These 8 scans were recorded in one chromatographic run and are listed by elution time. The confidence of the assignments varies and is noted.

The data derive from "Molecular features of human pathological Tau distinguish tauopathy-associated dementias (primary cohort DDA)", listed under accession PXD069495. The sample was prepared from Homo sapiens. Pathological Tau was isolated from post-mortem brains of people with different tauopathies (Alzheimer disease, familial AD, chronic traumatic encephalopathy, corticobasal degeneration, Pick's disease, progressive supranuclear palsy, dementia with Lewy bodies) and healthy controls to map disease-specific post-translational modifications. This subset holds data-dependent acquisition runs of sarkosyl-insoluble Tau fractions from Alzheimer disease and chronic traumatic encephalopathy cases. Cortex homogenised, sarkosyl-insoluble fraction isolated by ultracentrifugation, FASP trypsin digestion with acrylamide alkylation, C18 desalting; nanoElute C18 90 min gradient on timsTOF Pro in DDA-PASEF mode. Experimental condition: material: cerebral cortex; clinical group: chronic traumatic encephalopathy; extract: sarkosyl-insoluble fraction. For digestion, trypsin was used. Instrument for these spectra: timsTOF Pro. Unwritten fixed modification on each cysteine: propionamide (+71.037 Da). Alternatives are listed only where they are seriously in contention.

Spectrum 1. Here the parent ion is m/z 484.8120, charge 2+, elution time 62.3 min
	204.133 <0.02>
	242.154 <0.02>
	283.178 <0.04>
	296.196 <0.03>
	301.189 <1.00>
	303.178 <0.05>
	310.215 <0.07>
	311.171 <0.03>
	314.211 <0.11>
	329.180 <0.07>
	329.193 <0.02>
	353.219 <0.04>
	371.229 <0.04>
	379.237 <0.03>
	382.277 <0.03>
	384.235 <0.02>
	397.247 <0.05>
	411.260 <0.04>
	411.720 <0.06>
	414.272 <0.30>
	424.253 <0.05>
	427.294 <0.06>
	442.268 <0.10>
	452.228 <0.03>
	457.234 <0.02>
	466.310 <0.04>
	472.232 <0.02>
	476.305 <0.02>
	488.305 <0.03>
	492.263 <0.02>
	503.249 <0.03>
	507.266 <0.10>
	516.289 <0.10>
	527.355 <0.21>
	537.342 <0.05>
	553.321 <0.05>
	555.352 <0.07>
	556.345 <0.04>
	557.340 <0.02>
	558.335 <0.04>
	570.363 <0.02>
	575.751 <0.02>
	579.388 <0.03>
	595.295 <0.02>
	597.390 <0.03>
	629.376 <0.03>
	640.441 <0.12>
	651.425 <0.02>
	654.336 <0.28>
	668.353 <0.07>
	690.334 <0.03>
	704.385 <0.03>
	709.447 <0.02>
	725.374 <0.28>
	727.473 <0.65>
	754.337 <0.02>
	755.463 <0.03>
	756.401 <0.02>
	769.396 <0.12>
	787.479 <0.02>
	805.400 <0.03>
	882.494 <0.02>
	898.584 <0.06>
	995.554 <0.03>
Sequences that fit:
- AGISLLIPGK: almost certain
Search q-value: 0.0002
Termini: one end was not made by the enzyme
Order not fixed by the main ion series: A1-I3, G9-K10
Peak labels:
	204.133 <0.02> [y2]
	242.154 <0.02> [b3]
	283.178 <0.04> [y3-H2O]
	296.196 <0.03> [int. ISL-H2O]
	301.189 <1.00> [y3]
	303.178 <0.05> [?]
	310.215 <0.07> [?]
	311.171 <0.03> [b4-H2O]
	314.211 <0.11> [int. ISL]
	329.180 <0.07> [b4]
	329.193 <0.02> [?]
	353.219 <0.04> [?]
	371.229 <0.04> [int. GISL]
	379.237 <0.03> [?]
	382.277 <0.03> [?]
	384.235 <0.02> [?]
	397.247 <0.05> [y4-NH3]
	411.260 <0.04> [?]
	411.720 <0.06> [?]
	414.272 <0.30> [y4]
	424.253 <0.05> [b5-H2O]
	427.294 <0.06> [int. ISLL]
	442.268 <0.10> [b5]
	452.228 <0.03> [?]
	457.234 <0.02> [?]
	466.310 <0.04> [?]
	472.232 <0.02> [?]
	476.305 <0.02> [p-NH3++]
	488.305 <0.03> [?]
	492.263 <0.02> [?]
	503.249 <0.03> [?]
	507.266 <0.10> [?]
	516.289 <0.10> [?]
	527.355 <0.21> [y5]
	537.342 <0.05> [b6-H2O]
	553.321 <0.05> [?]
	555.352 <0.07> [b6]
	556.345 <0.04> [?]
	557.340 <0.02> [?]
	558.335 <0.04> [?]
	570.363 <0.02> [?]
	575.751 <0.02> [?]
	579.388 <0.03> [?]
	595.295 <0.02> [?]
	597.390 <0.03> [?]
	629.376 <0.03> [?]
	640.441 <0.12> [y6]
	651.425 <0.02> [?]
	654.336 <0.28> [?]
	668.353 <0.07> [?]
	690.334 <0.03> [?]
	704.385 <0.03> [?]
	709.447 <0.02> [?]
	725.374 <0.28> [?]
	727.473 <0.65> [y7]
	754.337 <0.02> [?]
	755.463 <0.03> [?]
	756.401 <0.02> [?]
	769.396 <0.12> [?]
	787.479 <0.02> [?]
	805.400 <0.03> [?]
	882.494 <0.02> [?]
	898.584 <0.06> [?]
	995.554 <0.03> [?]

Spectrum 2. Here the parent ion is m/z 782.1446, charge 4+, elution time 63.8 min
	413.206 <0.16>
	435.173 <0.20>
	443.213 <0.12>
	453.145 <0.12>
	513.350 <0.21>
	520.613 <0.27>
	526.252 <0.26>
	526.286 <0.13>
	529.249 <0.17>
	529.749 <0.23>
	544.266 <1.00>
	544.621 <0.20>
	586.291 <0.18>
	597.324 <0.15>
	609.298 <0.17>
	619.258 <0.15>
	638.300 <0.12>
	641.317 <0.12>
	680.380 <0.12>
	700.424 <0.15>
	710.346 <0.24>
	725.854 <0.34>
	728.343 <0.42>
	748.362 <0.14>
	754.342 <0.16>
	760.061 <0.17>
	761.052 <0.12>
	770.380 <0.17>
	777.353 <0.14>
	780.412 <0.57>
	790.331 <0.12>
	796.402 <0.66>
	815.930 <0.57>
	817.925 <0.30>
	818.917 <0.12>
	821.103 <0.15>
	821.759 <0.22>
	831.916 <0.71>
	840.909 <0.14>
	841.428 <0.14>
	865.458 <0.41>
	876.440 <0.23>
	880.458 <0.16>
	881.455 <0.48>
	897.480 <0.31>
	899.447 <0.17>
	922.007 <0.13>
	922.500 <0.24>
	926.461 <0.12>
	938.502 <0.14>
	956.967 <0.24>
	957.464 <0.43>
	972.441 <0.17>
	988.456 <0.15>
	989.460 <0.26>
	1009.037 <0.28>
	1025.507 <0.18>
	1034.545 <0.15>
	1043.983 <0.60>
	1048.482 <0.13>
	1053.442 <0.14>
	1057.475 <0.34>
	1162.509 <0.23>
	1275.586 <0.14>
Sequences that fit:
- VVETDPSPYCIVAP[Oxidation]DTVIHCEGEPIKR: less likely
- VVETDPSPYCIVAPDTVIH[Oxidation]CEGEPIKR: less likely
The site of the modification is ambiguous.
Peak labels under the best match:
	413.206 <0.16> [?]
	435.173 <0.20> [?]
	443.213 <0.12> [?]
	453.145 <0.12> [?]
	513.350 <0.21> [y4]
	520.613 <0.27> [?]
	526.252 <0.26> [b5-H2O]
	526.286 <0.13> [?]
	529.249 <0.17> [?]
	529.749 <0.23> [?]
	544.266 <1.00> [b5]
	544.621 <0.20> [?]
	586.291 <0.18> [?]
	597.324 <0.15> [?]
	609.298 <0.17> [?]
	619.258 <0.15> [int. PSPYC]
	638.300 <0.12> [?]
	641.317 <0.12> [b6]
	680.380 <0.12> [?]
	700.424 <0.15> [?]
	710.346 <0.24> [b7-H2O]
	725.854 <0.34> [?]
	728.343 <0.42> [b7]
	748.362 <0.14> [?]
	754.342 <0.16> [?]
	760.061 <0.17> [?]
	761.052 <0.12> [?]
	770.380 <0.17> [?]
	777.353 <0.14> [?]
	780.412 <0.57> [?]
	790.331 <0.12> [?]
	796.402 <0.66> [?]
	815.930 <0.57> [?]
	817.925 <0.30> [?]
	818.917 <0.12> [?]
	821.103 <0.15> [?]
	821.759 <0.22> [?]
	831.916 <0.71> [y14-H2O++]
	840.909 <0.14> [y14++]
	841.428 <0.14> [?]
	865.458 <0.41> [?]
	876.440 <0.23> [y15++]
	880.458 <0.16> [?]
	881.455 <0.48> [?]
	897.480 <0.31> [?]
	899.447 <0.17> [?]
	922.007 <0.13> [?]
	922.500 <0.24> [?]
	926.461 <0.12> [?]
	938.502 <0.14> [?]
	956.967 <0.24> [?]
	957.464 <0.43> [?]
	972.441 <0.17> [?]
	988.456 <0.15> [b9]
	989.460 <0.26> [?]
	1009.037 <0.28> [?]
	1025.507 <0.18> [?]
	1034.545 <0.15> [?]
	1043.983 <0.60> [?]
	1048.482 <0.13> [?]
	1053.442 <0.14> [?]
	1057.475 <0.34> [?]
	1162.509 <0.23> [b10]
	1275.586 <0.14> [b11]

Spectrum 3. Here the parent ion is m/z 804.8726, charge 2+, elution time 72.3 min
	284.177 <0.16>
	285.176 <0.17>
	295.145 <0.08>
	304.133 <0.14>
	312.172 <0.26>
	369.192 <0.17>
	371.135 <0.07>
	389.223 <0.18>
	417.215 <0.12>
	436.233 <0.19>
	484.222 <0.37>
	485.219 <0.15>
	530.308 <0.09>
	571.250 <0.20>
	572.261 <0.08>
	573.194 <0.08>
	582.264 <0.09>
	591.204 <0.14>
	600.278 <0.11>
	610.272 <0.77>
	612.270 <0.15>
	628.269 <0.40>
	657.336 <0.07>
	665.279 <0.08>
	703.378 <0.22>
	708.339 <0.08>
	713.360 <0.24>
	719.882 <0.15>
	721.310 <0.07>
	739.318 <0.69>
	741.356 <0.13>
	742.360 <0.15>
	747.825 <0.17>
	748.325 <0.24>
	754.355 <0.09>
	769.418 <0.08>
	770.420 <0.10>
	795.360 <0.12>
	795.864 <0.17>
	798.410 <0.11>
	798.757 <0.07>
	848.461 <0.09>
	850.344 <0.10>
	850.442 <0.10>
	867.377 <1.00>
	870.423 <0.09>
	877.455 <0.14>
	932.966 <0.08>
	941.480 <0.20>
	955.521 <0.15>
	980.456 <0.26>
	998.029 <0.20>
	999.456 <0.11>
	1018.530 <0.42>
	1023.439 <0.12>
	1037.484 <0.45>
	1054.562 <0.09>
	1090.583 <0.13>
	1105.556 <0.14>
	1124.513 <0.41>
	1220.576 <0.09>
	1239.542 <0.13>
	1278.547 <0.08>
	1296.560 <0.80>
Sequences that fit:
- N[Deamidated]SWDSPAFSNDVIR: highly likely
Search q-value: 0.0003
Order not fixed by the main ion series: N1-W3, P6-A7, S9-R14
Peak labels:
	284.177 <0.16> [?]
	285.176 <0.17> [?]
	295.145 <0.08> [?]
	304.133 <0.14> [?]
	312.172 <0.26> [?]
	369.192 <0.17> [?]
	371.135 <0.07> [b3-H2O]
	389.223 <0.18> [?]
	417.215 <0.12> [y7-NH3++]
	436.233 <0.19> [?]
	484.222 <0.37> [?]
	485.219 <0.15> [?]
	530.308 <0.09> [?]
	571.250 <0.20> [?]
	572.261 <0.08> [?]
	573.194 <0.08> [b5-H2O]
	582.264 <0.09> [?]
	591.204 <0.14> [b5]
	600.278 <0.11> [?]
	610.272 <0.77> [?]
	612.270 <0.15> [?]
	628.269 <0.40> [?]
	657.336 <0.07> [?]
	665.279 <0.08> [?]
	703.378 <0.22> [y6]
	708.339 <0.08> [?]
	713.360 <0.24> [?]
	719.882 <0.15> [?]
	721.310 <0.07> [?]
	739.318 <0.69> [?]
	741.356 <0.13> [?]
	742.360 <0.15> [?]
	747.825 <0.17> [?]
	748.325 <0.24> [?]
	754.355 <0.09> [?]
	769.418 <0.08> [?]
	770.420 <0.10> [?]
	795.360 <0.12> [?]
	795.864 <0.17> [p-H2O++]
	798.410 <0.11> [?]
	798.757 <0.07> [?]
	848.461 <0.09> [?]
	850.344 <0.10> [?]
	850.442 <0.10> [y7]
	867.377 <1.00> [?]
	870.423 <0.09> [?]
	877.455 <0.14> [?]
	932.966 <0.08> [?]
	941.480 <0.20> [?]
	955.521 <0.15> [?]
	980.456 <0.26> [?]
	998.029 <0.20> [?]
	999.456 <0.11> [?]
	1018.530 <0.42> [y9]
	1023.439 <0.12> [?]
	1037.484 <0.45> [?]
	1054.562 <0.09> [?]
	1090.583 <0.13> [?]
	1105.556 <0.14> [y10]
	1124.513 <0.41> [?]
	1220.576 <0.09> [y11]
	1239.542 <0.13> [?]
	1278.547 <0.08> [?]
	1296.560 <0.80> [?]

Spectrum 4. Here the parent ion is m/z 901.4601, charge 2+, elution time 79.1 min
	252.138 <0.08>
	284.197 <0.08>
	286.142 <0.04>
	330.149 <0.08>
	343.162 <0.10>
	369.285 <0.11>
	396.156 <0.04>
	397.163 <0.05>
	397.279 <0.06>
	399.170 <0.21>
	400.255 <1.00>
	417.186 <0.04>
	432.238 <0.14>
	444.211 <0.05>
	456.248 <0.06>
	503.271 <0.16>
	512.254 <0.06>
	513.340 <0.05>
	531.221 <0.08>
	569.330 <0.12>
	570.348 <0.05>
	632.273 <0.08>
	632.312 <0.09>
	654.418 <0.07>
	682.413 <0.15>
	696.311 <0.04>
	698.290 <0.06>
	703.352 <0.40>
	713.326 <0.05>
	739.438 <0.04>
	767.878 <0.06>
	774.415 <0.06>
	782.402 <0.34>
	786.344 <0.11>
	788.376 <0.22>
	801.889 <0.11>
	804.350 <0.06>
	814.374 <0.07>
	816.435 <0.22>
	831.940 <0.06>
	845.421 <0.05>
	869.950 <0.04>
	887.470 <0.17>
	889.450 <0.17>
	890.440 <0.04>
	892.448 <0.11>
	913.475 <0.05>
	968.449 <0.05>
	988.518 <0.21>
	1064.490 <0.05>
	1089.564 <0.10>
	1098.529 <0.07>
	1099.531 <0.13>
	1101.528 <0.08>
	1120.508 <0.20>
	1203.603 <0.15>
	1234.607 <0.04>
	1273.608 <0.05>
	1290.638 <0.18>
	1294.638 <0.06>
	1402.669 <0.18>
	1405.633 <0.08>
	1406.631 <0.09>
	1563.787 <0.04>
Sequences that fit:
- ILGLGDLGCN[Deamidated]GM[Oxidation]GIPVGK: almost certain
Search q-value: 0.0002
Order not fixed by the main ion series: G5-D6, G11-G13, P15-K18
Peak labels:
	252.138 <0.08> [?]
	284.197 <0.08> [b3]
	286.142 <0.04> [int. LGD]
	330.149 <0.08> [?]
	343.162 <0.10> [int. GLGD]
	369.285 <0.11> [a4]
	396.156 <0.04> [?]
	397.163 <0.05> [?]
	397.279 <0.06> [b4]
	399.170 <0.21> [?]
	400.255 <1.00> [y4]
	417.186 <0.04> [?]
	432.238 <0.14> [?]
	444.211 <0.05> [?]
	456.248 <0.06> [?]
	503.271 <0.16> [?]
	512.254 <0.06> [?]
	513.340 <0.05> [y5]
	531.221 <0.08> [?]
	569.330 <0.12> [b6]
	570.348 <0.05> [?]
	632.273 <0.08> [?]
	632.312 <0.09> [?]
	654.418 <0.07> [a7]
	682.413 <0.15> [b7]
	696.311 <0.04> [?]
	698.290 <0.06> [?]
	703.352 <0.40> [?]
	713.326 <0.05> [?]
	739.438 <0.04> [b8]
	767.878 <0.06> [?]
	774.415 <0.06> [y8]
	782.402 <0.34> [?]
	786.344 <0.11> [?]
	788.376 <0.22> [y16++]
	801.889 <0.11> [?]
	804.350 <0.06> [?]
	814.374 <0.07> [?]
	816.435 <0.22> [?]
	831.940 <0.06> [?]
	845.421 <0.05> [?]
	869.950 <0.04> [?]
	887.470 <0.17> [?]
	889.450 <0.17> [y9]
	890.440 <0.04> [?]
	892.448 <0.11> [p-H2O++]
	913.475 <0.05> [b9]
	968.449 <0.05> [?]
	988.518 <0.21> [?]
	1064.490 <0.05> [?]
	1089.564 <0.10> [?]
	1098.529 <0.07> [?]
	1099.531 <0.13> [?]
	1101.528 <0.08> [?]
	1120.508 <0.20> [y11]
	1203.603 <0.15> [?]
	1234.607 <0.04> [?]
	1273.608 <0.05> [?]
	1290.638 <0.18> [?]
	1294.638 <0.06> [?]
	1402.669 <0.18> [b14]
	1405.633 <0.08> [y14]
	1406.631 <0.09> [y14 isotope]
	1563.787 <0.04> [?]

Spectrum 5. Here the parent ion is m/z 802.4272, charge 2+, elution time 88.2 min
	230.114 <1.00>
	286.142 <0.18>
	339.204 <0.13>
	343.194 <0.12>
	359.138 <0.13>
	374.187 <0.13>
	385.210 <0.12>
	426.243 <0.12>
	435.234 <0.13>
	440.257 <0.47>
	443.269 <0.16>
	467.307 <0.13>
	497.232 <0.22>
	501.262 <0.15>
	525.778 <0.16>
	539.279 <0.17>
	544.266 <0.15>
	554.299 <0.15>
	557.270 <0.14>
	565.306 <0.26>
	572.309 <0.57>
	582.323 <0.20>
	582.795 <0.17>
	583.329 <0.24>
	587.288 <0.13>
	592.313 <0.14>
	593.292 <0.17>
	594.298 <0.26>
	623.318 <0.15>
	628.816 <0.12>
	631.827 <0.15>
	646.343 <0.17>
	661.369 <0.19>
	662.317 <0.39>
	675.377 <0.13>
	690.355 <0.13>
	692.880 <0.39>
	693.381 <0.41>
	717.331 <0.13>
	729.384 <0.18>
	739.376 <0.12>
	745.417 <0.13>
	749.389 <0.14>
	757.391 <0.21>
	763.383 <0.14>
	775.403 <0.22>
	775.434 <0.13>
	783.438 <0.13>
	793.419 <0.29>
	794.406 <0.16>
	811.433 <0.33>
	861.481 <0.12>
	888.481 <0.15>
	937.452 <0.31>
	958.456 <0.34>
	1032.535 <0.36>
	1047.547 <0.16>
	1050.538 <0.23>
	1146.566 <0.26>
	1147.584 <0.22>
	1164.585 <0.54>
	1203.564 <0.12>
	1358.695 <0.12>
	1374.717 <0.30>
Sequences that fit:
- FSTSGLSISGLNPLPN: highly likely
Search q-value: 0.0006
Termini: one end was not made by the enzyme
Order not fixed by the main ion series: F1-L6, S7-I8, S9-G10, P15-N16
Peak labels:
	230.114 <1.00> [y2]
	286.142 <0.18> [?]
	339.204 <0.13> [?]
	343.194 <0.12> [y3]
	359.138 <0.13> [?]
	374.187 <0.13> [?]
	385.210 <0.12> [?]
	426.243 <0.12> [?]
	435.234 <0.13> [?]
	440.257 <0.47> [y4]
	443.269 <0.16> [?]
	467.307 <0.13> [?]
	497.232 <0.22> [?]
	501.262 <0.15> [?]
	525.778 <0.16> [?]
	539.279 <0.17> [?]
	544.266 <0.15> [?]
	554.299 <0.15> [y5]
	557.270 <0.14> [?]
	565.306 <0.26> [?]
	572.309 <0.57> [?]
	582.323 <0.20> [?]
	582.795 <0.17> [?]
	583.329 <0.24> [?]
	587.288 <0.13> [?]
	592.313 <0.14> [?]
	593.292 <0.17> [b6]
	594.298 <0.26> [?]
	623.318 <0.15> [?]
	628.816 <0.12> [?]
	631.827 <0.15> [?]
	646.343 <0.17> [?]
	661.369 <0.19> [?]
	662.317 <0.39> [b7-H2O]
	675.377 <0.13> [?]
	690.355 <0.13> [?]
	692.880 <0.39> [?]
	693.381 <0.41> [?]
	717.331 <0.13> [?]
	729.384 <0.18> [?]
	739.376 <0.12> [?]
	745.417 <0.13> [?]
	749.389 <0.14> [?]
	757.391 <0.21> [?]
	763.383 <0.14> [?]
	775.403 <0.22> [b8-H2O]
	775.434 <0.13> [?]
	783.438 <0.13> [?]
	793.419 <0.29> [b8]
	794.406 <0.16> [y8-NH3]
	811.433 <0.33> [y8]
	861.481 <0.12> [?]
	888.481 <0.15> [?]
	937.452 <0.31> [b10]
	958.456 <0.34> [?]
	1032.535 <0.36> [b11-H2O]
	1047.547 <0.16> [?]
	1050.538 <0.23> [b11]
	1146.566 <0.26> [b12-H2O]
	1147.584 <0.22> [b12-NH3]
	1164.585 <0.54> [b12]
	1203.564 <0.12> [?]
	1358.695 <0.12> [?]
	1374.717 <0.30> [b14]

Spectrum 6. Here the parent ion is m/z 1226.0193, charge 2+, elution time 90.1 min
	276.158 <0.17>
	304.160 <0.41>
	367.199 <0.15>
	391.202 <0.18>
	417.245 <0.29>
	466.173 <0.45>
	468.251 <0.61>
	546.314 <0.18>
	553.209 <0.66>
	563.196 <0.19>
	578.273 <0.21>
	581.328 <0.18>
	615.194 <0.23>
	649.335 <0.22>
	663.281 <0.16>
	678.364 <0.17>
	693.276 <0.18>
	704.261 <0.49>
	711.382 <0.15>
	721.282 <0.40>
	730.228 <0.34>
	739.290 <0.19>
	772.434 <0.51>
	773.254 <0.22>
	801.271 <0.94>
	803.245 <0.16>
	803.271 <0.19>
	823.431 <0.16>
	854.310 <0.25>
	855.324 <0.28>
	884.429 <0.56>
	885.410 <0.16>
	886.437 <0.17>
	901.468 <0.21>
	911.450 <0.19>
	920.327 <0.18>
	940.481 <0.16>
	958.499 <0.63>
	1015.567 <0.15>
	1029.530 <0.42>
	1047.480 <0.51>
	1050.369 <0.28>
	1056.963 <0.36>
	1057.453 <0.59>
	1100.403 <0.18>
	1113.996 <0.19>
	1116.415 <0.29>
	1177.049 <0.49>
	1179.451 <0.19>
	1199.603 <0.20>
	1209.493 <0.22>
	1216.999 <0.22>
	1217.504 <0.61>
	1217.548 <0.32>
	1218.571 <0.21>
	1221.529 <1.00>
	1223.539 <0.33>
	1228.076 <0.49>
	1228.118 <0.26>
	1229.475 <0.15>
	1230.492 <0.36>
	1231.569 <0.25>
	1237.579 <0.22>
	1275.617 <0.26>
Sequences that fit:
- CYQSWDDFICYCELTGYK via the M+1 peak: almost certain
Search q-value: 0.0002
Order not fixed by the main ion series: C1-Y2, D7-F8, C12-E13, G16-K18
Peak labels:
	276.158 <0.17> [?]
	304.160 <0.41> [?]
	367.199 <0.15> [y3]
	391.202 <0.18> [?]
	417.245 <0.29> [?]
	466.173 <0.45> [b3]
	468.251 <0.61> [y4]
	546.314 <0.18> [?]
	553.209 <0.66> [b4]
	563.196 <0.19> [?]
	578.273 <0.21> [?]
	581.328 <0.18> [y5]
	615.194 <0.23> [?]
	649.335 <0.22> [?]
	663.281 <0.16> [?]
	678.364 <0.17> [?]
	693.276 <0.18> [?]
	704.261 <0.49> [?]
	711.382 <0.15> [?]
	721.282 <0.40> [b5-H2O]
	730.228 <0.34> [?]
	739.290 <0.19> [b5]
	772.434 <0.51> [?]
	773.254 <0.22> [?]
	801.271 <0.94> [?]
	803.245 <0.16> [?]
	803.271 <0.19> [?]
	823.431 <0.16> [?]
	854.310 <0.25> [b6]
	855.324 <0.28> [?]
	884.429 <0.56> [y7]
	885.410 <0.16> [?]
	886.437 <0.17> [?]
	901.468 <0.21> [?]
	911.450 <0.19> [?]
	920.327 <0.18> [?]
	940.481 <0.16> [?]
	958.499 <0.63> [?]
	1015.567 <0.15> [?]
	1029.530 <0.42> [?]
	1047.480 <0.51> [y8]
	1050.369 <0.28> [?]
	1056.963 <0.36> [y16++]
	1057.453 <0.59> [?]
	1100.403 <0.18> [?]
	1113.996 <0.19> [?]
	1116.415 <0.29> [b8]
	1177.049 <0.49> [?]
	1179.451 <0.19> [?]
	1199.603 <0.20> [?]
	1209.493 <0.22> [?]
	1216.999 <0.22> [p-NH3++]
	1217.504 <0.61> [p-NH3++ isotope]
	1217.548 <0.32> [?]
	1218.571 <0.21> [?]
	1221.529 <1.00> [y9]
	1223.539 <0.33> [?]
	1228.076 <0.49> [?]
	1228.118 <0.26> [?]
	1229.475 <0.15> [b9]
	1230.492 <0.36> [?]
	1231.569 <0.25> [?]
	1237.579 <0.22> [?]
	1275.617 <0.26> [?]

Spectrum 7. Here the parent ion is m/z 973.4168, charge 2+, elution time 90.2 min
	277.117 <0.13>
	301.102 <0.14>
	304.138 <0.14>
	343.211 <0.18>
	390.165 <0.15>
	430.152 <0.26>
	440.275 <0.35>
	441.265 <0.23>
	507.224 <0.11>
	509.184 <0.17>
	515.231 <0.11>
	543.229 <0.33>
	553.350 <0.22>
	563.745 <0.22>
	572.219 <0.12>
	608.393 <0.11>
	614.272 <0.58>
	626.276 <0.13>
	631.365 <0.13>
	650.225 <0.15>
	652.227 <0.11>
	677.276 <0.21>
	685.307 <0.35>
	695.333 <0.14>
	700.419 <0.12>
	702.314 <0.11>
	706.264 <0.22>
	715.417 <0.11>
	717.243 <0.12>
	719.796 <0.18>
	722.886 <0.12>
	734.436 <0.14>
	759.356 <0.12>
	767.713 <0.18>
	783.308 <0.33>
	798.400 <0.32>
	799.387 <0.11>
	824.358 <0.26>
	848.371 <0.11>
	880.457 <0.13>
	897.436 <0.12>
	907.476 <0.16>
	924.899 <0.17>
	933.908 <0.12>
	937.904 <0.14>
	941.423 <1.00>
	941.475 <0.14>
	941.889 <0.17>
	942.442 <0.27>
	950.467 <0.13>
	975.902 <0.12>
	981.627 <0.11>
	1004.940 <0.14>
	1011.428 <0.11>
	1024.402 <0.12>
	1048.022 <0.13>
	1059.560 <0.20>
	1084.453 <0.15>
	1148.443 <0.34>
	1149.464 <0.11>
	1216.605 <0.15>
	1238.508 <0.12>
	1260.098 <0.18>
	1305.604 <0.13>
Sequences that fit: no reliable match

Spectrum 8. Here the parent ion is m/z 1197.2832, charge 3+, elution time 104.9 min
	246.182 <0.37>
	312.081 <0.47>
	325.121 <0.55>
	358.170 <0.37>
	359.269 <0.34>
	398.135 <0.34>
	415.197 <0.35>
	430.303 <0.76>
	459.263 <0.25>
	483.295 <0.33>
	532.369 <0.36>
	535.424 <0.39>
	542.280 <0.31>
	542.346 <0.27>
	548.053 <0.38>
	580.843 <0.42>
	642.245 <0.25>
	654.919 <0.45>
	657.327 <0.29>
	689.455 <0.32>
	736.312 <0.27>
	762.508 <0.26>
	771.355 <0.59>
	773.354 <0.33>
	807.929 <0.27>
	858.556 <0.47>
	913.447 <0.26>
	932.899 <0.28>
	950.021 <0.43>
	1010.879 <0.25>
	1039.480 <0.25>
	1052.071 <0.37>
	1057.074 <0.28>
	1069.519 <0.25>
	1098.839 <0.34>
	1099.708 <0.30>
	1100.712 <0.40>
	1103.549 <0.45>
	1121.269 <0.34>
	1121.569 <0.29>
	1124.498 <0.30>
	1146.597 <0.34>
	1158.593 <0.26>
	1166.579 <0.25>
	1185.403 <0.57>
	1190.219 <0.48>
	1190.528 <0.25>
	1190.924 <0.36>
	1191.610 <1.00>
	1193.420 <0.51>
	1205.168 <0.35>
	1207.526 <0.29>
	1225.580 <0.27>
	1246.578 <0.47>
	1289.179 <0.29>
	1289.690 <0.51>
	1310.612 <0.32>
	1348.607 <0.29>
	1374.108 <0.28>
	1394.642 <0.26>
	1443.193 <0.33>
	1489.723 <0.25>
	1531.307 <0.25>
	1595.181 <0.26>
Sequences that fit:
- IDNADELLESFLEGFHDESTQ[Deamidated]VQLTLLTAIVK: about even
- IDNADELLESFLEGFHDESTQVQ[Deamidated]LTLLTAIVK: less likely
- IDNADELLESFLEGFHDESTQVQLTLLTAIVK via the M+1 peak: less likely
Peak labels under the best match:
	246.182 <0.37> [y2]
	312.081 <0.47> [?]
	325.121 <0.55> [?]
	358.170 <0.37> [?]
	359.269 <0.34> [y3]
	398.135 <0.34> [?]
	415.197 <0.35> [?]
	430.303 <0.76> [y4]
	459.263 <0.25> [?]
	483.295 <0.33> [?]
	532.369 <0.36> [?]
	535.424 <0.39> [?]
	542.280 <0.31> [?]
	542.346 <0.27> [?]
	548.053 <0.38> [?]
	580.843 <0.42> [?]
	642.245 <0.25> [?]
	654.919 <0.45> [?]
	657.327 <0.29> [?]
	689.455 <0.32> [?]
	736.312 <0.27> [?]
	762.508 <0.26> [?]
	771.355 <0.59> [b7]
	773.354 <0.33> [?]
	807.929 <0.27> [?]
	858.556 <0.47> [y8]
	913.447 <0.26> [?]
	932.899 <0.28> [?]
	950.021 <0.43> [?]
	1010.879 <0.25> [?]
	1039.480 <0.25> [?]
	1052.071 <0.37> [?]
	1057.074 <0.28> [?]
	1069.519 <0.25> [?]
	1098.839 <0.34> [?]
	1099.708 <0.30> [y10]
	1100.712 <0.40> [y10 isotope]
	1103.549 <0.45> [?]
	1121.269 <0.34> [?]
	1121.569 <0.29> [?]
	1124.498 <0.30> [?]
	1146.597 <0.34> [?]
	1158.593 <0.26> [?]
	1166.579 <0.25> [?]
	1185.403 <0.57> [?]
	1190.219 <0.48> [?]
	1190.528 <0.25> [?]
	1190.924 <0.36> [?]
	1191.610 <1.00> [p-NH3+++]
	1193.420 <0.51> [?]
	1205.168 <0.35> [?]
	1207.526 <0.29> [?]
	1225.580 <0.27> [?]
	1246.578 <0.47> [?]
	1289.179 <0.29> [y23++]
	1289.690 <0.51> [y23++ isotope]
	1310.612 <0.32> [?]
	1348.607 <0.29> [?]
	1374.108 <0.28> [?]
	1394.642 <0.26> [?]
	1443.193 <0.33> [?]
	1489.723 <0.25> [b13]
	1531.307 <0.25> [y27++]
	1595.181 <0.26> [?]